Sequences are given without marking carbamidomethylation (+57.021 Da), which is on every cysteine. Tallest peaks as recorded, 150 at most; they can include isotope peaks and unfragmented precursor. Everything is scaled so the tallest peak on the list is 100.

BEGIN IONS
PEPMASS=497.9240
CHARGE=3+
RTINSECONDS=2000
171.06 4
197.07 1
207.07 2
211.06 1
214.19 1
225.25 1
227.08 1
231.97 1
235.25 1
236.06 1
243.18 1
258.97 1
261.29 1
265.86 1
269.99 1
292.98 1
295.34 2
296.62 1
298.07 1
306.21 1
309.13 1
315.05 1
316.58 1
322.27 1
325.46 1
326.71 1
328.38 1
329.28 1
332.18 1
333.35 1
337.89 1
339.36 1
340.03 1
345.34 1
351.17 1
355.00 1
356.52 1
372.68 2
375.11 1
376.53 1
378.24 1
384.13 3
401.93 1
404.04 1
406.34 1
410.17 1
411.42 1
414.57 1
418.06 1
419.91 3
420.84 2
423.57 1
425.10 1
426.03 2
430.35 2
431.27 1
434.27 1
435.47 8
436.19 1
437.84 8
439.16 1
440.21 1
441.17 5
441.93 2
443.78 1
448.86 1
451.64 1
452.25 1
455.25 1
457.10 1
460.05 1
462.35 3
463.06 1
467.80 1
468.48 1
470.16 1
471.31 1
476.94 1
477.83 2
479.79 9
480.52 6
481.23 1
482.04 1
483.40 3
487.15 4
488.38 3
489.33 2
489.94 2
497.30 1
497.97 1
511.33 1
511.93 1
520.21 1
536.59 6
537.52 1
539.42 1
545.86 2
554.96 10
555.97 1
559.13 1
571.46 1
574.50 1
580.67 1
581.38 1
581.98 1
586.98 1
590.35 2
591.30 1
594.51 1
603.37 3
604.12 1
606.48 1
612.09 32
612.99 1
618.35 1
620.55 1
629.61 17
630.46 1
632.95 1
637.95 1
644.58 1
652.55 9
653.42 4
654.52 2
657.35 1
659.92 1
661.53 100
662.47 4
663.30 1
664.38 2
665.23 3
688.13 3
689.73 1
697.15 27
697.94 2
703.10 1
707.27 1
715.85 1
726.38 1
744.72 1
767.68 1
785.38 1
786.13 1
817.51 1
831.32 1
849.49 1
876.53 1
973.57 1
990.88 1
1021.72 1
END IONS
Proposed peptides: {"VAVNSFGQVFHMR": "confident, 99%"}
Protein: RNasePH-like protein exosome-associated protein 1 Rrp42 homologue (TbEAP1, Q4GYW4) | Location: 294-306 | Organism: Trypanosoma brucei | Observed mass: 1490.750 Da | Residues whose order the peaks leave open: S5-F6, G7-R13
Fragment matches:
y7++ 437.84
y9++ 554.96
y10++ 612.09
y11++ 661.53
y12++ 697.15
b2+ 171.06
b4+ 384.13
y11-H2O++ 652.55

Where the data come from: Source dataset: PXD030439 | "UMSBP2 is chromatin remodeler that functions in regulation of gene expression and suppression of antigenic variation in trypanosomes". Source organism: Trypanosoma brucei. The study examines whether the Trypanosoma brucei zinc-finger protein UMSBP2 acts as a chromatin remodeler. Proteins binding UMSBP2 were captured from cell lysate on an affinity column carrying UMSBP2, eluted with high salt, separated by SDS-PAGE, and gel bands were identified by LC-MS/MS. Sample details: material: cell lysate; treatment: affinity pull-down with TbUMSBP2 bait; extract: high-salt eluate, SDS-PAGE gel band, tryptic digest. For digestion, trypsin was used. Acquisition details: instrument LTQ Orbitrap, fragmentation CID. Fragment m/z values are accurate only to about 0.5.